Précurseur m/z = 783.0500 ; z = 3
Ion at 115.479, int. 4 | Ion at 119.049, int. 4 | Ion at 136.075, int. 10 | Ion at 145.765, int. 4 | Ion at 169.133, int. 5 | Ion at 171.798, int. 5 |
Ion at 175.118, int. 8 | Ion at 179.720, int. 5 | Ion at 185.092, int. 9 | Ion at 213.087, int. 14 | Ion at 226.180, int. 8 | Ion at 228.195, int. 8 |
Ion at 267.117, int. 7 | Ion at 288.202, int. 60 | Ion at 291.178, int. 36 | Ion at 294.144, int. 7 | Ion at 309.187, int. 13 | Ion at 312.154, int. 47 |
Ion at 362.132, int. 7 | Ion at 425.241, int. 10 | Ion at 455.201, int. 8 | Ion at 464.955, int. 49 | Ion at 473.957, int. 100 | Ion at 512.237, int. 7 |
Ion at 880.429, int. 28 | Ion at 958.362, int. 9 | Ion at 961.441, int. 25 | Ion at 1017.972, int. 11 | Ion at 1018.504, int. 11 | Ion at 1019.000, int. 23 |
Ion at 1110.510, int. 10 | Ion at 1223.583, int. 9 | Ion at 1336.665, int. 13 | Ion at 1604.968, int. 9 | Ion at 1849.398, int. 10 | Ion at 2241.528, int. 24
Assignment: DPVLYMYQLLDDYKEGDLR via the M+1 peak
Match confidence: strong
PTMs: none; Formula: C106H160N24O34S; Calculated monoisotopic mass: 2345.1249 Da; Matched intensity: 36%; Precursor neutral mass: 2346.128 Da (M+1 peak); Order taken from the database: D1-P2, Y5-Q8, D11-D17
Matched peaks:
175.118,y(1)
288.202,y(2)
1110.510,y(9)
1223.583,y(10)
1336.665,y(11)
961.441,y(15)++
213.087,b(2)
312.154,b(3)
425.241,b(4)
294.144,b(3)-H2O
185.092,a(2)
136.075,imm(Y)

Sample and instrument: Organism: Homo sapiens. The peptides come from proteins digested with trypsin. For these spectra the fragmentation method was HCD.